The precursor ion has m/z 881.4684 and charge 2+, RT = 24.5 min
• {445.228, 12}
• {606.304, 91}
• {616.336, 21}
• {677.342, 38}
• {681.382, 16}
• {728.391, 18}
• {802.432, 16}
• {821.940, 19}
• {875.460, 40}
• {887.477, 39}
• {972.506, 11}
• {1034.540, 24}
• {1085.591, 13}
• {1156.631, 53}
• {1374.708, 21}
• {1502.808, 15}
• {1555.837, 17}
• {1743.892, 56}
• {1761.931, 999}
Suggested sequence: ASTKGPSVFPLAPSSKST
Estimated confidence: near certain
Modifications: none; Chemical formula: C78H128N20O26; Theoretical neutral mass: 1760.9309 Da; Cleavages seen: 10 of 17; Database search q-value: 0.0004; Observed mass: 1760.922 Da; Residues the ladder does not order: A1-S2, G5-V8, P13-K16
Peak annotations: 606.304 is y(6), 677.342 is y(7), 887.477 is y(9), 1034.540 is y(10), 1374.708 is y(14), 1502.808 is y(15), 802.432 is y(16)^2+, 728.391 is b(8), 875.460 is b(9), 972.506 is b(10), 1085.591 is b(11), 1156.631 is b(12), 1555.837 is b(16), 821.940 is b(17)^2+, 1761.931 is precursor

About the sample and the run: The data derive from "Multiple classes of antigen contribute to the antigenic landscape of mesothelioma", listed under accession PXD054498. organism=Homo sapiens. Conditions of this sample: material: pleural effusion cells; clinical group: epithelioid malignant pleural mesothelioma; extract: HLA class I peptides (W6/32 immunoprecipitation). Proteolytic digestion was not part of the sample preparation. Measured on Bruker Daltonics timsTOF series.